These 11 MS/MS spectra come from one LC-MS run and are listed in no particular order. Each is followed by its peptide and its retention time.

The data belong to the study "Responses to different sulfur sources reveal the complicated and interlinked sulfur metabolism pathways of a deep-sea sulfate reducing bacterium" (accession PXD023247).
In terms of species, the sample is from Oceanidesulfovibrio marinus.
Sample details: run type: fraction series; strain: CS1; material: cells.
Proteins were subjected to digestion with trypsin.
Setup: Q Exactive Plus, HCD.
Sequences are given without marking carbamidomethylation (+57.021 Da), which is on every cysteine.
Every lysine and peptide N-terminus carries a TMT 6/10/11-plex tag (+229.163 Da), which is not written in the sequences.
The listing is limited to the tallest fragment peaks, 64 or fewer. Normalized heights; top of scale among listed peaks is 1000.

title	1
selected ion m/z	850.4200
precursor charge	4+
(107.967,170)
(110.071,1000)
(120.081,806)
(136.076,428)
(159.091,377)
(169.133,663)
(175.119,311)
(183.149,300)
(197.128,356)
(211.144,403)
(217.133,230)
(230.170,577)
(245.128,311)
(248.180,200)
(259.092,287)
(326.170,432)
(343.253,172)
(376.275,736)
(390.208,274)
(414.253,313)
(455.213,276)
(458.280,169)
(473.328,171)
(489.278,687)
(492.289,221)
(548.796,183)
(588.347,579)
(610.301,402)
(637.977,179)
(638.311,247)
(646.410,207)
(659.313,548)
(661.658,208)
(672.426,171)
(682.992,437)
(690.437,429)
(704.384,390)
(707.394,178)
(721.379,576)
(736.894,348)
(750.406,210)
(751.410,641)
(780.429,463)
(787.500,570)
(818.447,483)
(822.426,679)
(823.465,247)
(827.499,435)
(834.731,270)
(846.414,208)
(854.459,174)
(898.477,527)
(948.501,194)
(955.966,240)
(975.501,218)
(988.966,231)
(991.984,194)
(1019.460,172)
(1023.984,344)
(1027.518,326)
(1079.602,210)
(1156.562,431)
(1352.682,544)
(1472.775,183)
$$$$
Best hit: LVFTHPFEAGHTM[Oxidation]DM[Oxidation]APVEEFYVVSQR
Confidence: 99%
Explained peaks: 175.119 y1 +R, 390.208 y3 +SQ, 489.278 y4 +V, 588.347 y5 +V, 751.410 y6 +Y, 898.477 y7 +F, 1027.518 y8 +E, 1156.562 y9 +E, 1352.682 y11 +PV, 1019.460 y26³⁺, 343.253 b1 +L, 690.437 b4 +VFT, 827.499 b5 +H, 414.253 b5²⁺, 610.301 b14³⁺, 659.313 b15³⁺ +M[Oxidation], 1023.984 b16²⁺ +A, 682.992 b16³⁺, 672.426 b4-H2O, 169.133 int PV-CO, 197.128 int PV, 217.133 int PF-CO, 245.128 int PF, 259.092 int EE, 326.170 int PVE, 455.213 int PVEE, 110.071 imm H, 120.081 imm F, 136.076 imm Y, 230.170 whole tag
Elution time: 56.5 minutes

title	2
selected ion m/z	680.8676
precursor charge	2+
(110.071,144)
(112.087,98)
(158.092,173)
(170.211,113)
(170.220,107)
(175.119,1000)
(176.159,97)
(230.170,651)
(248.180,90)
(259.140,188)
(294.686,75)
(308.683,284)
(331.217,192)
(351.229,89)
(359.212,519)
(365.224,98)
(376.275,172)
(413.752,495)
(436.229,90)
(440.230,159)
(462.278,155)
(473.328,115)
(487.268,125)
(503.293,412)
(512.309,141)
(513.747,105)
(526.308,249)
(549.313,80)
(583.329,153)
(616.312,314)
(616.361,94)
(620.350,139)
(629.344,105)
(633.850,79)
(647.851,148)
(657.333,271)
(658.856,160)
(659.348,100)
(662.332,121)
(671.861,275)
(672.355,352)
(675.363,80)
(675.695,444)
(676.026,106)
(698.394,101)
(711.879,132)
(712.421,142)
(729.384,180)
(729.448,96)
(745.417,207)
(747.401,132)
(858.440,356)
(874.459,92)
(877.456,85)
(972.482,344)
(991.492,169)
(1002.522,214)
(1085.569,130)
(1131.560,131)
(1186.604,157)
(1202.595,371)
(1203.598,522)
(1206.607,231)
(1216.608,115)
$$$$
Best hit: EQELENLTR
Confidence: 99%
Explained peaks: 175.119 y1 +R, 503.293 y4 +NLT, 745.417 y6 +LE, 874.459 y7 +E, 1002.522 y8 +Q, 359.212 b1 +E, 487.268 b2 +Q, 616.312 b3 +E, 858.440 b5 +LE, 972.482 b6 +N, 1085.569 b7 +L, 1186.604 b8 +T, 158.092 y1-NH3, 259.140 y2-NH3, 331.217 a1, 671.861 parent-H2O²⁺, 672.355 parent-NH3²⁺, 112.087 imm R-NH3, 230.170 whole tag
Elution time: 26.1 minutes

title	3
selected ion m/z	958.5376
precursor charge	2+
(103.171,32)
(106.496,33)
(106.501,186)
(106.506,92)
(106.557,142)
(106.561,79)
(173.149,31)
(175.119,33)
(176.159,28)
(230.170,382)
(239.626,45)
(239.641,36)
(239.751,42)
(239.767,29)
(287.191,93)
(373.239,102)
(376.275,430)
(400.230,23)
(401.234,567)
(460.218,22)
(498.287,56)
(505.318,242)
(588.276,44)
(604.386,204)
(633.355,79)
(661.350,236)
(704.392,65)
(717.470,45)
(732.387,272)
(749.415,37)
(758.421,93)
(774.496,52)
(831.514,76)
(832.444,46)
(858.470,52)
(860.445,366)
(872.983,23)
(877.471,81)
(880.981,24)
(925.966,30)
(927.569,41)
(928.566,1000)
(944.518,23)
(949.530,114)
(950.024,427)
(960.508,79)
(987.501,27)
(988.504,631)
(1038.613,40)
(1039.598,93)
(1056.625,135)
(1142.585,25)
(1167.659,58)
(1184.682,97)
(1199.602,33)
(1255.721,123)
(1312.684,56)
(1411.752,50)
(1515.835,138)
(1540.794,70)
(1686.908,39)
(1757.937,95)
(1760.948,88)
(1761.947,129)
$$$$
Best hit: GNPYAQQPGGIVEK
Confidence: 99%
Explained peaks: 376.275 y1 +K, 505.318 y2 +E, 604.386 y3 +V, 717.470 y4 +I, 774.496 y5 +G, 831.514 y6 +G, 928.566 y7 +P, 1056.625 y8 +Q, 1184.682 y9 +Q, 1255.721 y10 +A, 1515.835 y12 +PY, 758.421 y12²⁺, 287.191 b1 +G, 401.234 b2 +N, 498.287 b3 +P, 661.350 b4 +Y, 732.387 b5 +A, 860.445 b6 +Q, 988.504 b7 +Q, 1142.585 b9 +PG, 1199.602 b10 +G, 1312.684 b11 +I, 1411.752 b12 +V, 1540.794 b13 +E, 1038.613 y8-H2O, 1039.598 y8-NH3, 1167.659 y9-NH3, 749.415 y12-H2O²⁺, 373.239 a2, 633.355 a4, 704.392 a5, 960.508 a7, 949.530 parent-H2O²⁺, 950.024 parent-NH3²⁺, 460.218 int PYAQ, 588.276 int PYAQQ, 230.170 whole tag
Elution time: 28.0 minutes

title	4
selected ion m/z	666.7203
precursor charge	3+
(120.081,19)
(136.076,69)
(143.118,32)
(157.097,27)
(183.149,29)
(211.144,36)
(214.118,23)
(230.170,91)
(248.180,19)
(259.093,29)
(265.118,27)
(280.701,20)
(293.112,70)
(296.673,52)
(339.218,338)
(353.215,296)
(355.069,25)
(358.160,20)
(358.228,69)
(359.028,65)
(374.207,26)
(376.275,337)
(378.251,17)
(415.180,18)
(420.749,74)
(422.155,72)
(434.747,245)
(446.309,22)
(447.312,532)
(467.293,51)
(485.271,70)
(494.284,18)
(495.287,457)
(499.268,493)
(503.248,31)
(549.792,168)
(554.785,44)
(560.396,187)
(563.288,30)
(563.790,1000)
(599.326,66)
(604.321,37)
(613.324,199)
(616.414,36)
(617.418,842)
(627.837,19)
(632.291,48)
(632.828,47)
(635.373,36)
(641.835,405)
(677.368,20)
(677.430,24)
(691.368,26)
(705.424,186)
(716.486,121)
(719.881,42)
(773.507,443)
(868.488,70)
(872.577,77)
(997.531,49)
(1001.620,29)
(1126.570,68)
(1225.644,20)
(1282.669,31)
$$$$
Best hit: QHPLYEEVGVGLAK
Confidence: 99%
Explained peaks: 376.275 y1 +K, 447.312 y2 +A, 560.396 y3 +L, 280.701 y3²⁺, 617.418 y4 +G, 716.486 y5 +V, 773.507 y6 +G, 872.577 y7 +V, 1001.620 y8 +E, 358.228 b1 +Q, 495.287 b2 +H, 296.673 b3²⁺ +P, 705.424 b4 +L, 353.215 b4²⁺, 868.488 b5 +Y, 434.747 b5²⁺, 997.531 b6 +E, 499.268 b6²⁺, 1126.570 b7 +E, 563.790 b7²⁺, 1225.644 b8 +V, 613.324 b8²⁺, 1282.669 b9 +G, 641.835 b9²⁺, 691.368 b10²⁺ +V, 719.881 b11²⁺ +G, 554.785 b7-H2O²⁺, 604.321 b8-H2O²⁺, 632.828 b9-H2O²⁺, 467.293 a2, 677.430 a4, 157.097 int VG, 183.149 int PL-CO, 211.144 int PL, 214.118 int GVG, 259.093 int EE, 265.118 int YE-CO, 293.112 int YE, 358.160 int EEV, 374.207 int PLY, 415.180 int EEVG, 422.155 int YEE, 503.248 int PLYE, 632.291 int PLYEE, 136.076 imm Y, 230.170 whole tag
Elution time: 35.5 minutes

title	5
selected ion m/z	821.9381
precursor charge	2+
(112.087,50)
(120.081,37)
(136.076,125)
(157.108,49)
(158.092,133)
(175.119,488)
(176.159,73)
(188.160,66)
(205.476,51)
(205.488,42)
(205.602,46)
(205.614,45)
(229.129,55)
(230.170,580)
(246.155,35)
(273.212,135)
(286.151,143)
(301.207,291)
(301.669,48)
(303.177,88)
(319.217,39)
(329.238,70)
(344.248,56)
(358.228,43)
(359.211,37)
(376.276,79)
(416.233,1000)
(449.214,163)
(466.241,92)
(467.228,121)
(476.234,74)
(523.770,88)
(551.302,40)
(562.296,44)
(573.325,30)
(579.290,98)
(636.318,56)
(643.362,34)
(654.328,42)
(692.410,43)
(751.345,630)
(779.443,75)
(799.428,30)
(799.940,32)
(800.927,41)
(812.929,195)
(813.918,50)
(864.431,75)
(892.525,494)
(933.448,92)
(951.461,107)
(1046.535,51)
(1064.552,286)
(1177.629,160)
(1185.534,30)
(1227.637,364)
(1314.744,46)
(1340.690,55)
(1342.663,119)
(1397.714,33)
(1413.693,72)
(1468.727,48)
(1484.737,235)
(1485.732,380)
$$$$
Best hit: ADYGDISLLYGAR
Confidence: 99%
Explained peaks: 175.119 y1 +R, 246.155 y2 +A, 303.177 y3 +G, 466.241 y4 +Y, 692.410 y6 +LL, 779.443 y7 +S, 892.525 y8 +I, 1227.637 y11 +YGD, 1342.663 y12 +D, 301.207 b1 +A, 416.233 b2 +D, 636.318 b4 +YG, 751.345 b5 +D, 864.431 b6 +I, 951.461 b7 +S, 1064.552 b8 +L, 1177.629 b9 +L, 1340.690 b10 +Y, 1397.714 b11 +G, 157.108 y1-H2O, 158.092 y1-NH3, 229.129 y2-NH3, 286.151 y3-NH3, 449.214 y4-NH3, 562.296 y5-NH3, 933.448 b7-H2O, 1046.535 b8-H2O, 273.212 a1, 551.302 a3, 812.929 parent-H2O²⁺, 112.087 imm R-NH3, 136.076 imm Y, 230.170 whole tag
Elution time: 43.4 minutes

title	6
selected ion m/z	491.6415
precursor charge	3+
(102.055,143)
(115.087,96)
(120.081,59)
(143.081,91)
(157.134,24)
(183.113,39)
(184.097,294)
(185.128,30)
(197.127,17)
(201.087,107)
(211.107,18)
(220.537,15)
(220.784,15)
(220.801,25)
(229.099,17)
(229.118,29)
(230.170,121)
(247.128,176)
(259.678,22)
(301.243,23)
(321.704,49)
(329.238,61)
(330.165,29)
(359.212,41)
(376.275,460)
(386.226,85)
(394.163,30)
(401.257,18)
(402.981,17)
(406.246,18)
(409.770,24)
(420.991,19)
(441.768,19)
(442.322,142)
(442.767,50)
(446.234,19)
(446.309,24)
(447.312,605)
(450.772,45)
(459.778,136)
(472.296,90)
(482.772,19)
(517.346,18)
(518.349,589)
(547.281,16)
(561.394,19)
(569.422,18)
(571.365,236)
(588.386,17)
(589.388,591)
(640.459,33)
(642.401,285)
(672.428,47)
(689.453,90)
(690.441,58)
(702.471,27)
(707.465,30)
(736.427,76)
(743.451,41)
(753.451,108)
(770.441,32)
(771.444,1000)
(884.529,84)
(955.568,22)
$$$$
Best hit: ELVAEIAAAK
Confidence: 99%
Explained peaks: 376.275 y1 +K, 447.312 y2 +A, 518.349 y3 +A, 259.678 y3²⁺, 589.388 y4 +A, 702.471 y5 +I, 359.212 b1 +E, 472.296 b2 +L, 571.365 b3 +V, 642.401 b4 +A, 771.444 b5 +E, 884.529 b6 +I, 955.568 b7 +A, 743.451 a5, 115.087 int AA-CO, 143.081 int AA, 157.134 int IA-CO, 185.128 int IA, 201.087 int AE, 102.055 imm E, 230.170 whole tag
Further peaks fit a co-eluting peptide: LLIAVADTPSSR, charge 3, m/z 491.30; its peaks: 446.234 y4, 547.281 y5, 569.422 b3, 640.459 b4
Elution time: 43.4 minutes

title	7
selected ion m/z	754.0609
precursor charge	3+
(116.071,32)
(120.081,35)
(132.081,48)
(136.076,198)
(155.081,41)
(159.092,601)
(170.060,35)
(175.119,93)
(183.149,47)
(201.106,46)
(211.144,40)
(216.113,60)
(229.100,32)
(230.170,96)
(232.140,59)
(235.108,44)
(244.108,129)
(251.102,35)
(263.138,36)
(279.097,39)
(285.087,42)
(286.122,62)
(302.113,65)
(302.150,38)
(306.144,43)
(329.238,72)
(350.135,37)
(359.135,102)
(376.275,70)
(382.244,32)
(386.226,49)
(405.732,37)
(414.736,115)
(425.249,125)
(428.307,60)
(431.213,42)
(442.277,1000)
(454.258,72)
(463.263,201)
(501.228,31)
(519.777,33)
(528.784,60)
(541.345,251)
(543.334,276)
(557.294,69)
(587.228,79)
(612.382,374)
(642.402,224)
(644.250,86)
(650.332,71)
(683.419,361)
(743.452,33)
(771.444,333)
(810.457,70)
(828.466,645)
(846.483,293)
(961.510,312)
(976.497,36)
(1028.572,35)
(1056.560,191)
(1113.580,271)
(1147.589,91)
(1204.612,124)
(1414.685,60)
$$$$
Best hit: VVDVEGPMGWDYAAVPLGR
Confidence: 99%
Explained peaks: 175.119 y1 +R, 232.140 y2 +G, 442.277 y4 +PL, 541.345 y5 +V, 612.382 y6 +A, 683.419 y7 +A, 846.483 y8 +Y, 961.510 y9 +D, 1147.589 y10 +W, 1204.612 y11 +G, 329.238 b1 +V, 428.307 b2 +V, 543.334 b3 +D, 642.402 b4 +V, 771.444 b5 +E, 828.466 b6 +G, 1056.560 b8 +PM, 1113.580 b9 +G, 1414.685 b11 +WD, 425.249 y4-NH3, 810.457 b6-H2O, 743.452 a5, 155.081 int GP, 183.149 int PL-CO, 201.106 int PM-CO, 211.144 int PL, 216.113 int GW-CO, 229.100 int PM, 235.108 int YA, 244.108 int GW, 251.102 int DY-CO, 279.097 int DY, 286.122 int GPM, 302.113 int WD, 306.144 int YAA, 350.135 int DYA, 359.135 int GWD, 587.228 int PMGWD, 136.076 imm Y, 159.092 imm W, 230.170 whole tag
Elution time: 54.3 minutes

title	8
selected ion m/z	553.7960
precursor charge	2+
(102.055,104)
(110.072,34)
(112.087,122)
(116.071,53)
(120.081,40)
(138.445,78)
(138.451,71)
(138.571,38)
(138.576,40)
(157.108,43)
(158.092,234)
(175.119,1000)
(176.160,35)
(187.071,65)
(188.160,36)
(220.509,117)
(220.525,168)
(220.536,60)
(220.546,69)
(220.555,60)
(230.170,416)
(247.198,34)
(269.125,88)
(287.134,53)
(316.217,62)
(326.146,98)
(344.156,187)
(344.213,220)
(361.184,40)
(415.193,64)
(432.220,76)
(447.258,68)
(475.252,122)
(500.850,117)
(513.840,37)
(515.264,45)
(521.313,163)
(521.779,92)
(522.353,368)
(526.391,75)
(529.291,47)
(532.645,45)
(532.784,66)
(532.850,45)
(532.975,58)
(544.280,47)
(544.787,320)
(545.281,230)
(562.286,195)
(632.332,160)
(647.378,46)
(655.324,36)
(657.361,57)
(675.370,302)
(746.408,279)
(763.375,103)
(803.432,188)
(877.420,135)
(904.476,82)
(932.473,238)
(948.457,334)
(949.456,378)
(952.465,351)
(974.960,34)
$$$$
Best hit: NMSLAGER
Confidence: 99%
Explained peaks: 175.119 y1 +R, 361.184 y3 +GE, 432.220 y4 +A, 632.332 y6 +SL, 763.375 y7 +M, 344.213 b1 +N, 475.252 b2 +M, 562.286 b3 +S, 675.370 b4 +L, 746.408 b5 +A, 803.432 b6 +G, 932.473 b7 +E, 157.108 y1-H2O, 158.092 y1-NH3, 287.134 y2-NH3, 344.156 y3-NH3, 415.193 y4-NH3, 544.280 b3-H2O, 657.361 b4-H2O, 316.217 a1, 447.258 a2, 647.378 a4, 904.476 a7, 544.787 parent-H2O²⁺, 545.281 parent-NH3²⁺, 187.071 int GE, 102.055 imm E, 112.087 imm R-NH3, 230.170 whole tag
Elution time: 17.9 minutes

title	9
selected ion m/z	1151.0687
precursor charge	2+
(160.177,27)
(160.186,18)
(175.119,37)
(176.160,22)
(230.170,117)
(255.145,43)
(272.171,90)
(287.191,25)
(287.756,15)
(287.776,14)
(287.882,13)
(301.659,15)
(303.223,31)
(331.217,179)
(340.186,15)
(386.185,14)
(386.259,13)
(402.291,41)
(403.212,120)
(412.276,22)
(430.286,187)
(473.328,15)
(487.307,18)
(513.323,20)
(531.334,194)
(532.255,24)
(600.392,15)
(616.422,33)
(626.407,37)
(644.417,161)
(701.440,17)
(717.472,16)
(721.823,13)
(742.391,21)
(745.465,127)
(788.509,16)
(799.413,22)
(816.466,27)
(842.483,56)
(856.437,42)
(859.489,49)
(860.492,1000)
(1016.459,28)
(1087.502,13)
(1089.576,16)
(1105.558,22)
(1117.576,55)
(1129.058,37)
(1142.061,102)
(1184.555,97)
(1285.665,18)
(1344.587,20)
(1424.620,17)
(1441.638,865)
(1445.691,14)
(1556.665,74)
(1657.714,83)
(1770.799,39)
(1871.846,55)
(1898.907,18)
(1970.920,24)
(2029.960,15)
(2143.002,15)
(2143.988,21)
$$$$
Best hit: TVTLTDPCPACGGPIEMPR
Confidence: 99%
Explained peaks: 175.119 y1 +R, 272.171 y2 +P, 403.212 y3 +M, 532.255 y4 +E, 742.391 y6 +PI, 799.413 y7 +G, 856.437 y8 +G, 1016.459 y9 +C, 1087.502 y10 +A, 1184.555 y11 +P, 1344.587 y12 +C, 1441.638 y13 +P, 1556.665 y14 +D, 1657.714 y15 +T, 1770.799 y16 +L, 1871.846 y17 +T, 1970.920 y18 +V, 331.217 b1 +T, 430.286 b2 +V, 531.334 b3 +T, 644.417 b4 +L, 745.465 b5 +T, 860.492 b6 +D, 1117.576 b8 +PC, 1285.665 b10 +PA, 1445.691 b11 +C, 1898.907 b16, 2029.960 b17 +M, 255.145 y2-NH3, 386.185 y3-NH3, 1424.620 y13-NH3, 412.276 b2-H2O, 513.323 b3-H2O, 626.407 b4-H2O, 842.483 b6-H2O, 303.223 a1, 402.291 a2, 616.422 a4, 717.472 a5, 1089.576 a8, 1142.061 parent-H2O²⁺, 340.186 int PIE, 230.170 whole tag
Elution time: 40.6 minutes

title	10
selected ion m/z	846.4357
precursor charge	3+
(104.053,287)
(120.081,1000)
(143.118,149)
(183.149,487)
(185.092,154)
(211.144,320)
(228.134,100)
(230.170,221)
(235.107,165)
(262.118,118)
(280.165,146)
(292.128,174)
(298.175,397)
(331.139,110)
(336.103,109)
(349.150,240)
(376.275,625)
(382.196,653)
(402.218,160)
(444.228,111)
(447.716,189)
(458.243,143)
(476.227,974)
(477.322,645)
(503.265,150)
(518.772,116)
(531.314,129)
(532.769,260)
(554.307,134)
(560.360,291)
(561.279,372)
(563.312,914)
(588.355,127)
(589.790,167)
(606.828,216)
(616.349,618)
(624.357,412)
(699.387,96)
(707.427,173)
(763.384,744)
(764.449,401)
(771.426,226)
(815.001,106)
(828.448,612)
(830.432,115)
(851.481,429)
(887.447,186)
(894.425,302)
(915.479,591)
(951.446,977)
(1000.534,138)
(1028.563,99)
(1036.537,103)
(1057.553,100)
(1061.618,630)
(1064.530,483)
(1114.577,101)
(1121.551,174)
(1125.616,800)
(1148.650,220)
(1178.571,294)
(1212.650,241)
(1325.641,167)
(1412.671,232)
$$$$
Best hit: GDTIM[Oxidation]MGIGGFSPLSGFM[Oxidation]TK
Confidence: 99%
Explained peaks: 376.275 y1 +K, 477.322 y2 +T, 624.357 y3 +M[Oxidation], 771.426 y4 +F, 828.448 y5 +G, 915.479 y6 +S, 458.243 y6²⁺, 1028.563 y7 +L, 1125.616 y8 +P, 563.312 y8²⁺, 1212.650 y9 +S, 606.828 y9²⁺, 402.218 b2 +GD, 503.265 b3 +T, 616.349 b4 +I, 763.384 b5 +M[Oxidation], 894.425 b6 +M, 951.446 b7 +G, 1064.530 b8 +I, 1121.551 b9 +G, 1178.571 b10 +G, 1325.641 b11 +F, 1412.671 b12 +S, 560.360 y3-CH4SO, 707.427 y4-CH4SO, 764.449 y5-CH4SO, 851.481 y6-CH4SO, 1061.618 y8-CH4SO, 531.314 y8-CH4SO²⁺, 554.307 y8-H2O²⁺, 1148.650 y9-CH4SO, 699.387 b5-CH4SO, 830.432 b6-CH4SO, 887.447 b7-CH4SO, 1000.534 b8-CH4SO, 1057.553 b9-CH4SO, 1114.577 b10-CH4SO, 588.355 a4, 1036.537 a8, 183.149 int PL-CO, 185.092 int SP, 211.144 int PL, 228.134 int GIG, 235.107 int FS, 262.118 int GGF, 280.165 int SPL-H2O, 292.128 int GFS, 298.175 int SPL, 336.103 int M[Oxidation]MG, 349.150 int GGFS, 104.053 imm M, 120.081 imm F, 230.170 whole tag
Elution time: 55.1 minutes

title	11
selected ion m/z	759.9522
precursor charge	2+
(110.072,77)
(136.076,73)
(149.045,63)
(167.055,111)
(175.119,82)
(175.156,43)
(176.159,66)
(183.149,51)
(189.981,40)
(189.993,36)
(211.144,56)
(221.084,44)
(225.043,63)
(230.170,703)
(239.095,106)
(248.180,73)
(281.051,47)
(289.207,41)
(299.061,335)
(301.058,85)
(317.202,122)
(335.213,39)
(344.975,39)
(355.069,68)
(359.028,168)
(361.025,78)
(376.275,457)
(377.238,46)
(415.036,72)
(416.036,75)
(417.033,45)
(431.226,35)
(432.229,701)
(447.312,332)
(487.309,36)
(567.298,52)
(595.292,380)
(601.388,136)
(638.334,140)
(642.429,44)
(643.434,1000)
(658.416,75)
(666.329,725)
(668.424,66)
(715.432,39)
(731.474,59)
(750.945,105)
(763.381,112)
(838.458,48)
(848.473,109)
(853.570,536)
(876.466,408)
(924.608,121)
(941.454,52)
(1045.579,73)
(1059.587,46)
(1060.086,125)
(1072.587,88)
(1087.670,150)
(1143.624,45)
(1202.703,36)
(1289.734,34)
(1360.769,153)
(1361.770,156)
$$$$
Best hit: SDYAPIPVAK
Confidence: 99%
Explained peaks: 376.275 y1 +K, 447.312 y2 +A, 643.434 y4 +PV, 853.570 y6 +PI, 924.608 y7 +A, 1087.670 y8 +Y, 1202.703 y9 +D, 317.202 b1 +S, 432.229 b2 +D, 595.292 b3 +Y, 666.329 b4 +A, 763.381 b5 +P, 876.466 b6 +I, 1072.587 b8 +PV, 1143.624 b9 +A, 289.207 a1, 567.298 a3, 638.334 a4, 848.473 a6, 750.945 parent-H2O²⁺, 183.149 int PI-CO, 211.144 int PI, 136.076 imm Y, 230.170 whole tag
Elution time: 35.9 minutes